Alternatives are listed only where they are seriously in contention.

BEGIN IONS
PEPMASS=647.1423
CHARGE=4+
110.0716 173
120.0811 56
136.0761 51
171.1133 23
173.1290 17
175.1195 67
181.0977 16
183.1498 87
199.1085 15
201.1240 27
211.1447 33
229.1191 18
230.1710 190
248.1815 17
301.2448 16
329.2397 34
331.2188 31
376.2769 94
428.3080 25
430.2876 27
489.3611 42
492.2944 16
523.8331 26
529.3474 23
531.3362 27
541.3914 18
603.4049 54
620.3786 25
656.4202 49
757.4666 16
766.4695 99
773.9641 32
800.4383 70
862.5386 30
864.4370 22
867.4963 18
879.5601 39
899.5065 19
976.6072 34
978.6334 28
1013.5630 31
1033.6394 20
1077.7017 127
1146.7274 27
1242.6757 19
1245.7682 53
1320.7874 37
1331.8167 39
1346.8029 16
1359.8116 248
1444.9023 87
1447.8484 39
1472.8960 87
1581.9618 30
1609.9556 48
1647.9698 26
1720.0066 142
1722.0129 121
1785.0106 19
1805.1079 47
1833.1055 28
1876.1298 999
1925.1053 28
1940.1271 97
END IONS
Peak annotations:
mz,ion
376.2769,y(1) +K[TMT6plex]
489.3611,y(2) +I
603.4049,y(3) +N
766.4695,y(4) +Y
879.5601,y(5) +I
976.6072,y(6) +P
329.2397,b(1) +[TMT6plex]-V
428.3080,b(2) +V
541.3914,b(3) +L
656.4202,b(4) +D
757.4666,b(5) +T
1245.7682,b(7) +MK[TMT6plex]
1359.8116,b(8) +N
1472.8960,b(9) +I
1609.9556,b(10) +H
301.2448,a(1)
1331.8167,a(8)
1444.9023,a(9)
1581.9618,a(10)
110.0716,H immonium
136.0761,Y immonium
230.1710,intact tag
Sequence: [TMT6plex]-VVLDTMK[TMT6plex]NIHPIYNIK[TMT6plex]
Probability correct: 0.99
PTMs: a TMT 6/10/11-plex tag on the N-terminus, a TMT 6/10/11-plex tag on K7 and a TMT 6/10/11-plex tag on K16
Chemical formula: C111[13C]12H204N25[15N]3O29S
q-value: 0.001
Measured neutral mass: 2584.540 Da
Residues the ladder does not order: M6-K7

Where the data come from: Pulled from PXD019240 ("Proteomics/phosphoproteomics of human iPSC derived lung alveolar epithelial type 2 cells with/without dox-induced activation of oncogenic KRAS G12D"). The sample was taken from Homo sapiens. Cleaved with trypsin. The mass spectrometer used for acquisition was Q Exactive HF-X. Multiply charged fragments may be listed at their singly charged m/z, since the data were charge-deconvoluted.